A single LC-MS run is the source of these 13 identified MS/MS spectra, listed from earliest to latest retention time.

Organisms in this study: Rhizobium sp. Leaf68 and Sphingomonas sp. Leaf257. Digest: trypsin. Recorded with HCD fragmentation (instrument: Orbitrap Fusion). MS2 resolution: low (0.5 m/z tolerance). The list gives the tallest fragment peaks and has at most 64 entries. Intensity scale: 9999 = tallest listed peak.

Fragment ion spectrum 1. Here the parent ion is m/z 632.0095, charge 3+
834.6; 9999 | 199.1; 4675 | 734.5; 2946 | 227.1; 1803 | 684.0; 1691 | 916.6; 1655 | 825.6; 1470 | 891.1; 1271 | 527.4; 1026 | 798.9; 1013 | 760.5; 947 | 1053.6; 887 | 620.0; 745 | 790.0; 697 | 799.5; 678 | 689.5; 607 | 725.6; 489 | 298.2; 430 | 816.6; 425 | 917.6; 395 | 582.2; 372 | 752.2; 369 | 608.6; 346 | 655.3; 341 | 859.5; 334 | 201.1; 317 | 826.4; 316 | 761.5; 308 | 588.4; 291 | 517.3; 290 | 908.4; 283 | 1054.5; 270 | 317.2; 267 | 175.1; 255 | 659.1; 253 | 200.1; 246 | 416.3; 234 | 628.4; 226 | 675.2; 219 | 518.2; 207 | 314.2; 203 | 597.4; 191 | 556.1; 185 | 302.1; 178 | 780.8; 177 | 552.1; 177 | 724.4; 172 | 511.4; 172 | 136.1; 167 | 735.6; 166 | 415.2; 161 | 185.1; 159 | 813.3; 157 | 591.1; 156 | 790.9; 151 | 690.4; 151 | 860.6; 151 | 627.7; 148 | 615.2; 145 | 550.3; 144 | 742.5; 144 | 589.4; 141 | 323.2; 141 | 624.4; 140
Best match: IIAETGAGQHGVATATVAAR, 0.99
Fragment matches: 834.6 is y(18)^2 | 199.1 is a(2) | 734.5 is y(16)^2 | 227.1 is b(2) | 684.0 is y(15)^2 | 916.6 is y(10) | 891.1 is y(19)^2 | 527.4 is y(11)^2 | 798.9 is y(17)^2 | 760.5 is y(8) | 1053.6 is y(11) | 620.0 is y(13)^2 | 298.2 is b(3) | 917.6 is y(10)+i | 655.3 is y(14)^2 | 859.5 is y(9) | 761.5 is y(8)+i | 588.4 is y(6) | 517.3 is y(5) | 1054.5 is y(11)+i | 317.2 is y(3) | 175.1 is y(1) | 416.3 is y(4) | 628.4 is a(7) | 860.6 is y(9)+i | 589.4 is y(6)+i

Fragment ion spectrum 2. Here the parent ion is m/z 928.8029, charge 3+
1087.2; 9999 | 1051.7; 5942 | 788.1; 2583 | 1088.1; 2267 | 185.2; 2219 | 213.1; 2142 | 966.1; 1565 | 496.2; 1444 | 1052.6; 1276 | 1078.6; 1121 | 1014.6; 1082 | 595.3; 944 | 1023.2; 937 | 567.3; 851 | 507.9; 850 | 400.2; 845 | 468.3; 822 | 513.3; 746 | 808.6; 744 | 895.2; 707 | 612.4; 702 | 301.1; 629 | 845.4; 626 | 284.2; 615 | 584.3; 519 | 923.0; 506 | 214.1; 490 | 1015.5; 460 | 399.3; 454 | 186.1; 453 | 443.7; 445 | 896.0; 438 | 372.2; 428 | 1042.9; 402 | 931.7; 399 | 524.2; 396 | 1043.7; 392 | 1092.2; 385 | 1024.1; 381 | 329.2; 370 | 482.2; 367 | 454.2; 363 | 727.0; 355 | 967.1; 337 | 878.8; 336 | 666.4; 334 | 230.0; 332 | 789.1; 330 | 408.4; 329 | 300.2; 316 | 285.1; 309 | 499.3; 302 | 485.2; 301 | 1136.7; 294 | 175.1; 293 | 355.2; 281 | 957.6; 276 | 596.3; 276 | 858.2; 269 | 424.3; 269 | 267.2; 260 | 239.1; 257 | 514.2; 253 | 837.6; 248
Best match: VLADNVAGNAAVDFANIDKAPEERER, 0.99
Fragment matches: 1087.2 is y(20)^2 | 1051.7 is y(19)^2 | 788.1 is y(13)^2 | 185.2 is a(2) | 213.1 is b(2) | 966.1 is y(17)^2 | 496.2 is b(5)-NH3 | 1078.6 is b(12)-NH3 or y(20)-NH3^2 | 1014.6 is y(8) | 595.3 is b(6)-NH3 | 1023.2 is y(18)^2 | 507.9 is y(8)^2 | 513.3 is b(5) | 895.2 is y(15)^2 | 612.4 is b(6) | 845.4 is y(14)^2 | 284.2 is b(3) | 1015.5 is y(8)+i | 399.3 is b(4) | 666.4 is b(7)-NH3 | 1136.7 is y(21)^2 | 175.1 is y(1) | 596.3 is b(6)-NH3+i | 514.2 is b(5)+i

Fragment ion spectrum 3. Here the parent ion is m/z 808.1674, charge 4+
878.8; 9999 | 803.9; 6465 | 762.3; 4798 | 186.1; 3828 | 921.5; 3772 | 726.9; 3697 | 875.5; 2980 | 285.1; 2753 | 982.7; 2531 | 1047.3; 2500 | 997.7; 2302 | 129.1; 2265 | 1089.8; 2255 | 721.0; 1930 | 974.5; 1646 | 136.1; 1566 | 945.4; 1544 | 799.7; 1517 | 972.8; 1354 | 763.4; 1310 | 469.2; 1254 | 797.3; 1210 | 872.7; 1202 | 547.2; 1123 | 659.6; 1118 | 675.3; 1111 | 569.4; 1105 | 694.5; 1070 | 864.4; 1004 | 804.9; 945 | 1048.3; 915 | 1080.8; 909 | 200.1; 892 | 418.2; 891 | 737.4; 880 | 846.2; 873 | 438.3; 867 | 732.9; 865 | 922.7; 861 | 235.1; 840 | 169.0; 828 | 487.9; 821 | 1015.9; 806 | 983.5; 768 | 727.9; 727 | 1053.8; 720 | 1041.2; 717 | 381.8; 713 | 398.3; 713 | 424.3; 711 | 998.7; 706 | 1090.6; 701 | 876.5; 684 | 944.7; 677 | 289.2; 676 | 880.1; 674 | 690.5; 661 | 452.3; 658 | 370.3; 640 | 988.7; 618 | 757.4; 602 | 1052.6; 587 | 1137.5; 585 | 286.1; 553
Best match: GQVLAKPGSITPHTDFQSEVYVLSKEEGGR, 0.99
Fragment matches: 878.8 is y(24)^3 | 803.9 is precursor-H2O^4 | 762.3 is y(7) | 186.1 is b(2) | 921.5 is y(25)^3 or y(16)^2 | 726.9 is y(19)^3 or y(13)^2 | 875.5 is y(8) | 285.1 is b(3) | 982.7 is y(27)^3 | 1047.3 is b(20)^2 | 997.7 is b(19)^2 | 1089.8 is y(19)^2 | 974.5 is y(9) | 136.1 is imm(Y) | 972.8 is y(17)^2 | 763.4 is y(7)+i | 469.2 is b(5) | 547.2 is y(5) | 675.3 is y(6) | 569.4 is y(10)^2 or a(6) | 694.5 is b(7) or b(14)^2 | 864.4 is y(15)^2 | 418.2 is y(4) | 846.2 is y(23)^3 | 438.3 is y(8)^2 | 235.1 is b(5)^2 | 169.0 is b(2)-NH3 | 487.9 is y(9)^2 | 1041.2 is y(18)^2 | 381.8 is y(7)^2 | 398.3 is b(4) | 876.5 is y(8)+i | 289.2 is y(3) | 452.3 is b(5)-NH3 | 370.3 is a(4) | 988.7 is b(19)-H2O^2 | 1052.6 is b(11) | 1137.5 is y(10)

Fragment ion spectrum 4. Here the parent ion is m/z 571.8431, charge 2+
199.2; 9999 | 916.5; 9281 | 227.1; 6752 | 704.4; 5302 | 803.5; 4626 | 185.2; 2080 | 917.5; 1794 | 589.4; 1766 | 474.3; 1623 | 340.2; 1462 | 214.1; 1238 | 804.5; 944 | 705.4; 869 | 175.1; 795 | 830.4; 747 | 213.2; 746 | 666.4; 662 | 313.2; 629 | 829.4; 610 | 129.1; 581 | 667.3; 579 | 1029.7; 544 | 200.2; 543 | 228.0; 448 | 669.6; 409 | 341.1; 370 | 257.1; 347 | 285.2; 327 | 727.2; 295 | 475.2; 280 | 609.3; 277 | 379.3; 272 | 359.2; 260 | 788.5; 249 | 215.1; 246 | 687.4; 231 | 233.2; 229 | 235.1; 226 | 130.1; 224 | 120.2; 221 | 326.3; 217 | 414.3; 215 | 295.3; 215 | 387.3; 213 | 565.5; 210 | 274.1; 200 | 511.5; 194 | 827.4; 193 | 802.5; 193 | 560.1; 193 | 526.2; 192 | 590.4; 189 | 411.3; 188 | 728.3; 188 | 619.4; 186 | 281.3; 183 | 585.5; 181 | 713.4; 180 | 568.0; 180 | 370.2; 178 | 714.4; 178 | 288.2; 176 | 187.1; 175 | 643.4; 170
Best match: IILVDDSIVR, 0.99
Fragment matches: 199.2 is a(2) | 916.5 is y(8) | 227.1 is b(2) | 704.4 is y(6) | 803.5 is y(7) | 917.5 is y(8)+i | 589.4 is y(5) | 474.3 is y(4) | 340.2 is b(3) | 804.5 is y(7)+i | 705.4 is y(6)+i | 175.1 is y(1) | 1029.7 is y(9) | 257.1 is y(2)-NH3 | 475.2 is y(4)+i | 687.4 is y(6)-NH3 | 295.3 is y(5)^2 | 387.3 is y(3) | 590.4 is y(5)+i

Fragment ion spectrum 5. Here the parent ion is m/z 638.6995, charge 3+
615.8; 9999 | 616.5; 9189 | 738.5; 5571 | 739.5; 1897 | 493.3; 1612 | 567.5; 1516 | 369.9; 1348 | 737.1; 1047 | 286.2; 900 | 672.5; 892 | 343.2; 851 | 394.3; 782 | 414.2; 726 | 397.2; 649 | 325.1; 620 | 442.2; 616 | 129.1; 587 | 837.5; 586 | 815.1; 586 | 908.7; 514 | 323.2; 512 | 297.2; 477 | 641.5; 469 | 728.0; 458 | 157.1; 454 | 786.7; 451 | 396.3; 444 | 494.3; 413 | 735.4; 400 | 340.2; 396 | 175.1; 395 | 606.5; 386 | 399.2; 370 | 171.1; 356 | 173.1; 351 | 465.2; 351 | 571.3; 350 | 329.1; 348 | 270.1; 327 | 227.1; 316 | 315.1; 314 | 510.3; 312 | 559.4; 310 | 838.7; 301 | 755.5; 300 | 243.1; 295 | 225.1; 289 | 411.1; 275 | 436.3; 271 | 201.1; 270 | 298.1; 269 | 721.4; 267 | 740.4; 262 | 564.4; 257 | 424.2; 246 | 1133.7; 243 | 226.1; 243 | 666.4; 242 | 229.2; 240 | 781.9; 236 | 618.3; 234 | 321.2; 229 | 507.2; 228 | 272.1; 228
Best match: GDLGVELPPQAVPPLQKR, 0.99
Fragment matches: 615.8 is y(11)^2 | 738.5 is y(6) | 739.5 is y(6)+i | 567.5 is y(10)^2 | 369.9 is y(6)^2 | 737.1 is y(13)^2 | 286.2 is b(3) | 672.5 is y(12)^2 | 343.2 is b(4) | 325.1 is b(4)-H2O | 442.2 is b(5) | 837.5 is y(7) | 815.1 is y(15)^2 | 908.7 is y(8) | 641.5 is y(5) | 157.1 is y(1)-H2O | 786.7 is y(14)^2 | 175.1 is y(1) | 173.1 is b(2) | 571.3 is b(6) | 838.7 is y(7)+i | 721.4 is y(6)-NH3 | 424.2 is b(5)-H2O | 1133.7 is y(10) | 666.4 is b(7)-H2O | 321.2 is y(5)^2

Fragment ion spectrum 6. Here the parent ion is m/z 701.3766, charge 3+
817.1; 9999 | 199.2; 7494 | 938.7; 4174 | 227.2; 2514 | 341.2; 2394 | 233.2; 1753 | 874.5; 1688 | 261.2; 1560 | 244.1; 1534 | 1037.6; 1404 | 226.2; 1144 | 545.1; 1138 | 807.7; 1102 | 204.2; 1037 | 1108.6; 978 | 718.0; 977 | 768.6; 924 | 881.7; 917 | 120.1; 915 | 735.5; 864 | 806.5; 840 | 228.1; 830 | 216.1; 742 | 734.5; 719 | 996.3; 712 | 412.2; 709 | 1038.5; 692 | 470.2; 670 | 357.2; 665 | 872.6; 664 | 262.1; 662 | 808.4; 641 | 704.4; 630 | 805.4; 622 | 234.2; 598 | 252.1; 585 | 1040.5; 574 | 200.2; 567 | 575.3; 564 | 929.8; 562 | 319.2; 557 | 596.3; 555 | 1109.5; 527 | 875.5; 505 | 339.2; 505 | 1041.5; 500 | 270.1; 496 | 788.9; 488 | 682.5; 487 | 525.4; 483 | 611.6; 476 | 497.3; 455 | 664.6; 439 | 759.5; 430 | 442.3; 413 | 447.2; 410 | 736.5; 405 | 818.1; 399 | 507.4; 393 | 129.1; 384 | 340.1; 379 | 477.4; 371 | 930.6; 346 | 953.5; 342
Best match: IINEPTAAALAYGLEKQDGK, 0.99
Fragment matches: 817.1 is y(16)^2 | 199.2 is a(2) | 938.7 is y(18)^2 | 227.2 is b(2) | 341.2 is b(3) | 874.5 is y(8) | 1037.6 is y(9) | 545.1 is y(16)^3 | 204.2 is y(2) | 1108.6 is y(10) | 718.0 is y(14)^2 | 768.6 is y(15)^2 | 881.7 is y(17)^2 | 1038.5 is y(9)+i | 470.2 is b(4) | 704.4 is y(6) | 575.3 is y(5) | 319.2 is y(3) | 1109.5 is y(10)+i | 875.5 is y(8)+i | 682.5 is y(13)^2 | 611.6 is y(11)^2 | 442.3 is a(4) | 447.2 is y(4) | 129.1 is y(1)-H2O

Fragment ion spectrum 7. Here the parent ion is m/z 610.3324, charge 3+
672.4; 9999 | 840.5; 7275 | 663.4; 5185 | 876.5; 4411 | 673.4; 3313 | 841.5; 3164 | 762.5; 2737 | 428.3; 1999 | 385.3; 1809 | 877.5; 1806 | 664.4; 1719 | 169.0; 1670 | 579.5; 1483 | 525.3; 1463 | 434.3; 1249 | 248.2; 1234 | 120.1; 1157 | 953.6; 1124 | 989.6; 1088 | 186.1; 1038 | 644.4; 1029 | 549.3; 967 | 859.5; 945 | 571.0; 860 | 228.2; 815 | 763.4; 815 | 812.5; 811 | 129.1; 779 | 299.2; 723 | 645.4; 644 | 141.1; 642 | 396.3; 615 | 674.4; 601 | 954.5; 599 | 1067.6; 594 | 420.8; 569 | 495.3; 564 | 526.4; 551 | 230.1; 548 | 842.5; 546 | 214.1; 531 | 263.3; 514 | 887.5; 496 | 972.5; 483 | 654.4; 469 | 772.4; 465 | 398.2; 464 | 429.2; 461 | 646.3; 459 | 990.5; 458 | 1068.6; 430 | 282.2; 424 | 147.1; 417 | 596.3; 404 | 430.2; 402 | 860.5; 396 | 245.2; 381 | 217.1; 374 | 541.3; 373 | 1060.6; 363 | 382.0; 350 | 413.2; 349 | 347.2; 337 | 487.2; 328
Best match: KGELPFPAINVNDSVTK, 0.98
Fragment matches: 672.4 is b(6) | 840.5 is b(8) | 663.4 is y(6) | 876.5 is y(8) | 673.4 is b(6)+i | 841.5 is b(8)+i | 762.5 is y(7) | 428.3 is b(4) | 385.3 is b(7)^2 | 877.5 is y(8)+i | 664.4 is y(6)+i | 579.5 is y(11)^2 | 525.3 is b(5) | 434.3 is y(4) | 248.2 is y(2) | 120.1 is imm(F) | 953.6 is b(9) | 989.6 is y(9) | 186.1 is b(2) | 644.4 is a(6) or y(12)-NH3^2 | 549.3 is y(5) | 859.5 is y(8)-NH3 | 763.4 is y(7)+i | 812.5 is a(8) | 129.1 is y(1)-H2O | 954.5 is b(9)+i | 1067.6 is b(10) | 420.8 is b(8)^2 | 495.3 is y(9)^2 | 526.4 is b(5)+i | 230.1 is y(2)-H2O | 263.3 is b(5)^2 | 972.5 is y(9)-NH3 | 654.4 is b(6)-H2O | 429.2 is b(4)+i | 990.5 is y(9)+i | 1068.6 is b(10)+i | 147.1 is y(1) | 860.5 is y(8)-NH3+i | 1060.6 is y(10) | 347.2 is y(3)

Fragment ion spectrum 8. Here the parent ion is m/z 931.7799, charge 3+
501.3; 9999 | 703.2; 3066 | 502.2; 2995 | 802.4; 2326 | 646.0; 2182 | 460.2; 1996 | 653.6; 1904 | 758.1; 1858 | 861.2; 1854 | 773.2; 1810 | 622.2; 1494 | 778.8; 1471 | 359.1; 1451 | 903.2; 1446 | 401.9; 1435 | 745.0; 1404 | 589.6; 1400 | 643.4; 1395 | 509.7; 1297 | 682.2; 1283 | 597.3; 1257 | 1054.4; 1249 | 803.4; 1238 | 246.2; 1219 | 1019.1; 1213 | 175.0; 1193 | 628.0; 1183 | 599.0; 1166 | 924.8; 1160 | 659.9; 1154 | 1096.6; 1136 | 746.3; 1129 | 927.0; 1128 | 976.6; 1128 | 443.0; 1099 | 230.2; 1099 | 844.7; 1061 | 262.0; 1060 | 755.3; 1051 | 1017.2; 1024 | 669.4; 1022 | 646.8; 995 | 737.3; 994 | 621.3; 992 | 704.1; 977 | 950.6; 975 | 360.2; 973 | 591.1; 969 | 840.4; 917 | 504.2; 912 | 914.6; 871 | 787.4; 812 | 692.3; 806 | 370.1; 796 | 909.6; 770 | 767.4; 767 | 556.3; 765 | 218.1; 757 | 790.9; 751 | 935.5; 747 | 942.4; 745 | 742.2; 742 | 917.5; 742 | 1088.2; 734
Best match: NMITGAAQM[Oxidation]DGAILVVSSTDGPM[Oxidation]PQTR, 0.98
Fragment matches: 501.3 is y(4) | 502.2 is y(4)+i | 802.4 is y(7) | 646.0 is b(13)^2 | 460.2 is b(4) | 359.1 is b(3) | 401.9 is y(7)^2 | 509.7 is y(9)^2 | 803.4 is y(7)+i | 175.0 is y(1) | 844.7 is y(16)^2 or b(17)^2 | 787.4 is b(8) | 218.1 is a(2)

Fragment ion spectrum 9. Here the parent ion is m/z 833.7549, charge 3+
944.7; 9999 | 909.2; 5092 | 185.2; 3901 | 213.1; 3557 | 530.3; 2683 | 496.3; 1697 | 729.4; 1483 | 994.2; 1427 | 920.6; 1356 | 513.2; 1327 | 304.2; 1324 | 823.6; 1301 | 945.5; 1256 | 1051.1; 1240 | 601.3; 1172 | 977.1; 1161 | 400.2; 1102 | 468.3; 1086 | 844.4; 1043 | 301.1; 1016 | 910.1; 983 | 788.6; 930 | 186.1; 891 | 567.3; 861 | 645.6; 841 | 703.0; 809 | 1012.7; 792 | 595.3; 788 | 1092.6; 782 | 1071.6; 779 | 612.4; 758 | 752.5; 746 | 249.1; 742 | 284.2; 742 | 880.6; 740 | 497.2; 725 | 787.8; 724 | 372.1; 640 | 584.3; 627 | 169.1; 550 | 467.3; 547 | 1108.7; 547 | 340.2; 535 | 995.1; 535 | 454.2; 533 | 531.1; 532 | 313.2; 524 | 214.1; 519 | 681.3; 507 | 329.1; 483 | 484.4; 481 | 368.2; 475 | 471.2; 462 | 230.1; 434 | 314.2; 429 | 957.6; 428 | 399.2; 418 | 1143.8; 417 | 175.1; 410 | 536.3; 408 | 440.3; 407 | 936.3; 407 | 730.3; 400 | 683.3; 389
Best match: VLADNVAGNAAVDFANIDKAPEER, 0.99
Fragment matches: 944.7 is y(18)^2 | 909.2 is y(17)^2 | 185.2 is a(2) | 213.1 is b(2) | 530.3 is y(4) | 496.3 is b(5)-NH3 | 729.4 is y(6) | 994.2 is y(19)^2 | 513.2 is b(5) or y(4)-NH3 | 304.2 is y(2) | 823.6 is y(15)^2 | 1051.1 is y(20)^2 | 601.3 is y(5) | 844.4 is y(7) | 301.1 is y(5)^2 | 645.6 is y(11)^2 | 703.0 is y(12)^2 | 595.3 is b(6)-NH3 | 1071.6 is y(9) | 612.4 is b(6) | 752.5 is y(13)^2 | 284.2 is b(3) | 880.6 is y(16)^2 | 497.2 is b(5)-NH3+i | 787.8 is y(14)^2 | 1108.7 is y(21)^2 | 531.1 is y(4)+i | 957.6 is y(8) | 399.2 is b(4) | 175.1 is y(1) | 536.3 is y(9)^2 | 730.3 is y(6)+i | 683.3 is b(7)

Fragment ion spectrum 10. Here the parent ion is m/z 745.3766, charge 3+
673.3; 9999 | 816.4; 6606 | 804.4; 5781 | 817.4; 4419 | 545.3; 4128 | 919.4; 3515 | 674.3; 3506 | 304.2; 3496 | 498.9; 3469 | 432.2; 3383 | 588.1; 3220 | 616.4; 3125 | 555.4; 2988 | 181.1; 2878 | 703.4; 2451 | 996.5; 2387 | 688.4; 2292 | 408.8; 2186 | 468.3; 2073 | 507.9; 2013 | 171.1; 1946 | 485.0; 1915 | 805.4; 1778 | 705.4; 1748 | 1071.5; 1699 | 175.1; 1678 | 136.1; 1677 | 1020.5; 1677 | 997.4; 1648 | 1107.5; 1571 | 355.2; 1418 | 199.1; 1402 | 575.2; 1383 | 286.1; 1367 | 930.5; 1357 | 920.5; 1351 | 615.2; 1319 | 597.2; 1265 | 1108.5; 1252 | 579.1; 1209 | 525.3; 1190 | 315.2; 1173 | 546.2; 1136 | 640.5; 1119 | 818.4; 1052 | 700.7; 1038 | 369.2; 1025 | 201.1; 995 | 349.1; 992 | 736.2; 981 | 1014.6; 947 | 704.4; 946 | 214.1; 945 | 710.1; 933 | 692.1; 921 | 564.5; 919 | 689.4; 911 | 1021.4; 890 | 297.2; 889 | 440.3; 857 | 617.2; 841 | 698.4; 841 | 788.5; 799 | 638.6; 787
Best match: IPSAVGYQPTLSTDMGALQER, 0.98
Fragment matches: 673.3 is y(6) | 816.4 is b(8) | 804.4 is y(7) | 817.4 is b(8)+i | 545.3 is y(4) | 919.4 is y(8) | 674.3 is y(6)+i | 304.2 is y(2) | 498.9 is b(10)-H2O^2 | 432.2 is y(3) | 616.4 is y(5) | 555.4 is b(11)-H2O^2 | 996.5 is b(10)-H2O | 688.4 is b(7) | 468.3 is b(5) | 507.9 is b(10)^2 | 805.4 is y(7)+i | 175.1 is y(1) | 136.1 is imm(Y) | 1020.5 is y(9) | 997.4 is b(10)-H2O+i | 1107.5 is y(10) | 920.5 is y(8)+i | 1108.5 is y(10)+i | 525.3 is b(6) | 546.2 is y(4)+i | 369.2 is b(4) | 1014.6 is b(10) | 710.1 is y(13)^2 | 564.5 is b(11)^2 | 689.4 is b(7)+i | 1021.4 is y(9)+i | 617.2 is y(5)+i | 788.5 is a(8)

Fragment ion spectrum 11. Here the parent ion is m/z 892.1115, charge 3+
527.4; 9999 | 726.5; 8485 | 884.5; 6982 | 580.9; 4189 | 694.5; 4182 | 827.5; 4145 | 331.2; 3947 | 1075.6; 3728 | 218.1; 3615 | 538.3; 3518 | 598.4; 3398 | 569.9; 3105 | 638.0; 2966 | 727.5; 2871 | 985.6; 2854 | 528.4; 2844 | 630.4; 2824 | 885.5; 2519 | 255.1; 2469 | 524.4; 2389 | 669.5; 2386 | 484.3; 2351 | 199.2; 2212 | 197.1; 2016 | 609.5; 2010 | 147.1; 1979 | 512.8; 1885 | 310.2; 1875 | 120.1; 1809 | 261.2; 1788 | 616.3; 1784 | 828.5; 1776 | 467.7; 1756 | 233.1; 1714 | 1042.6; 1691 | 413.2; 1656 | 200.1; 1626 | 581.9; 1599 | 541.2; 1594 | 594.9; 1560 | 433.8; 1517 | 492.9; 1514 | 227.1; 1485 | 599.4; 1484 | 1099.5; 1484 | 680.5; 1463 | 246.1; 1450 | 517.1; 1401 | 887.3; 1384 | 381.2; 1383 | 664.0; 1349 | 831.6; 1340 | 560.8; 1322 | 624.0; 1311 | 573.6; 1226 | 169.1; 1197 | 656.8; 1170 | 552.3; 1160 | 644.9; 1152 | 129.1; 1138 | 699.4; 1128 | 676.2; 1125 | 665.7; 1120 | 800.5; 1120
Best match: LLEGSHMC[Carbamidomethyl]FIAAGMGGGTGTGAAPVIAK, 0.99
Fragment matches: 527.4 is y(5) | 726.5 is y(8) | 884.5 is y(10) | 694.5 is b(13)^2 | 827.5 is y(9) | 331.2 is y(3) | 1075.6 is b(9) | 218.1 is y(2) | 538.3 is b(9)^2 | 598.4 is y(6) | 569.9 is y(14)-H2O^2 | 727.5 is y(8)+i | 985.6 is y(11) | 528.4 is y(5)+i | 630.4 is b(11)^2 | 885.5 is y(10)+i | 669.5 is y(7) | 199.2 is a(2) | 147.1 is y(1) | 120.1 is imm(F) | 828.5 is y(9)+i | 1042.6 is y(12) | 413.2 is b(4) | 594.9 is b(10)^2 | 227.1 is b(2) | 599.4 is y(6)+i | 1099.5 is y(13) | 129.1 is y(1)-H2O | 800.5 is y(19)^2

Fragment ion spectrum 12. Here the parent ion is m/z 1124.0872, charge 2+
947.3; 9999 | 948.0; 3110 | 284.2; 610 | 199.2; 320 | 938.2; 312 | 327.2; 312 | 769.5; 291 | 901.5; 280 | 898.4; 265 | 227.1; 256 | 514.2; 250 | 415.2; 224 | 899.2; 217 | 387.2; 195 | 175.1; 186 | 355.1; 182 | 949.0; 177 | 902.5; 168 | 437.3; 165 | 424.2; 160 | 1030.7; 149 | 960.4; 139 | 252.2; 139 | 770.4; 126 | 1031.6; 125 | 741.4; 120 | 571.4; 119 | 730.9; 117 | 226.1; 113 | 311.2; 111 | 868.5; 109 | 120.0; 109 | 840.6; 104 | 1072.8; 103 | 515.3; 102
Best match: LIGAPPGYVGYEEGGVLTEAVR, 0.90
Fragment matches: 947.3 is y(18)^2 | 284.2 is b(3) | 199.2 is a(2) | 938.2 is y(18)-H2O^2 | 901.5 is y(9) | 898.4 is y(17)^2 | 227.1 is b(2) | 902.5 is y(9)+i

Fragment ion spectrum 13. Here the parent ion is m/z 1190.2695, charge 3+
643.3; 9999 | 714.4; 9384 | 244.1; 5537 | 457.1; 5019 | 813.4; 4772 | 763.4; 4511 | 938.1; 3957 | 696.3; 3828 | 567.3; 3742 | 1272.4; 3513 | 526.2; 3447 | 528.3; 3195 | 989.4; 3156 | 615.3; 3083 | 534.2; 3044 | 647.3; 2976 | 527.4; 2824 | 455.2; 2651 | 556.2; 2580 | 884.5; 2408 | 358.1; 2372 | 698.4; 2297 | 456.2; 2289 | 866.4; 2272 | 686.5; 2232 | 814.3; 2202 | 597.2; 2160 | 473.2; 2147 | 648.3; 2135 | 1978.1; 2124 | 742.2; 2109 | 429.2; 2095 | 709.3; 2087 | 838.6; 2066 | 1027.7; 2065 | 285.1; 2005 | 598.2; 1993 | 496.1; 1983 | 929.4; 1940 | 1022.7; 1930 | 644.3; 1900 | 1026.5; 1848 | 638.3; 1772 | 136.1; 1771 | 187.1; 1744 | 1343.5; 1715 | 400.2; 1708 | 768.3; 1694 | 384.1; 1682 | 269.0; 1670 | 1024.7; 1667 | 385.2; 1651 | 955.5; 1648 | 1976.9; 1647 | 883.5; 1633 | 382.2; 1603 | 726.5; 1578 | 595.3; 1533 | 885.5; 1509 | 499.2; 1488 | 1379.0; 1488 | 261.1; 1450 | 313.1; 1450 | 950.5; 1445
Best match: WGVSAAAAVAAAPAAGGAAAPAAEEKTEFDVILTGDGGK, 0.90
Fragment matches: 643.3 is b(7) | 714.4 is b(8) | 244.1 is b(2) | 813.4 is b(9) | 696.3 is b(8)-H2O | 1272.4 is y(27)^2 | 989.4 is y(19)^2 | 615.3 is a(7) | 534.2 is y(6) | 647.3 is y(7) | 884.5 is b(10) | 358.1 is y(4)-H2O or b(8)^2 | 814.3 is b(9)+i | 473.2 is a(5) | 644.3 is b(7)+i | 1026.5 is b(12) | 187.1 is y(2)-NH3 | 1343.5 is y(29)^2 | 1024.7 is y(20)^2 | 955.5 is b(11) | 1976.9 is y(19) | 885.5 is b(10)+i | 1379.0 is y(30)^2 | 261.1 is y(3)